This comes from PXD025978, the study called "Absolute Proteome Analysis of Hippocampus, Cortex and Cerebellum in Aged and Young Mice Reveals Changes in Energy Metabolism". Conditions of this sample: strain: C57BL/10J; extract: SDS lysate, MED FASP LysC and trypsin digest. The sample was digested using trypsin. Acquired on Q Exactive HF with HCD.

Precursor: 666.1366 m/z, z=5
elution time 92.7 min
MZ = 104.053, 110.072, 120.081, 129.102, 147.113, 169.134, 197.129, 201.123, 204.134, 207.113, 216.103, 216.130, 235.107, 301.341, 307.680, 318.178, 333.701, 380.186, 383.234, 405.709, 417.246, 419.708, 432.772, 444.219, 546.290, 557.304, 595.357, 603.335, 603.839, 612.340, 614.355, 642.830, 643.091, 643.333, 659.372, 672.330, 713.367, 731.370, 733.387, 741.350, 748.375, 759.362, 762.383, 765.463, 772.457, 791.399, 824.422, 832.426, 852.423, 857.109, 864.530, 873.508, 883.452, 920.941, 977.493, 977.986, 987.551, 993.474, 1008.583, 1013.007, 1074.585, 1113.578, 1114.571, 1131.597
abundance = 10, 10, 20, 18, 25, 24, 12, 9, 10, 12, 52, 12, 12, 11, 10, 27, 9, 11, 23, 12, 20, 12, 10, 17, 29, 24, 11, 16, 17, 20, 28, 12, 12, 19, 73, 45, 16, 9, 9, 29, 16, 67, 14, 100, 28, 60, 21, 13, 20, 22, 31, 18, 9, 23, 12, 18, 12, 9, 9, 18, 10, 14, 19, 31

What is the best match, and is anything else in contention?
SREAIDSPVSFLALHNQIRNMDSMPELQK
How sure: 0.99

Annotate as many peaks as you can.
147.113: y1, 614.355: y5, 307.680: y5²⁺, 832.426: y7, 731.370: y12²⁺, 852.423: y14²⁺, 920.941: y15²⁺, 977.493: y16²⁺, 1013.007: y17²⁺, 713.367: y18³⁺, 762.383: y19³⁺, 791.399: y20³⁺, 824.422: y21³⁺, 444.219: b4, 557.304: b5, 672.330: b6, 759.362: b7, 380.186: b7²⁺, 129.102: y1-H2O, 741.350: b7-H2O, 419.708: b8-H2O²⁺, 642.830: b12-H2O²⁺, 643.333: b12-NH3²⁺, 169.134: internal PV-CO, 197.129: internal PV, 207.113: internal SF-CO, 235.107: internal SF, 104.053: immonium M, 110.072: immonium H, 120.081: immonium F, 977.986: y16²⁺+i
Probably mixed in: DRLPLAVVGSNTIIEVNGK (3+), giving 204.134: y2, 318.178: y3, 417.246: y4, 546.290: y5, 595.357: b5, 659.372: y6, 765.463: b7, 772.457: y7, 864.530: b8, 873.508: y8, 987.551: y9, 1008.583: b10, 1074.585: y10, 1131.597: y11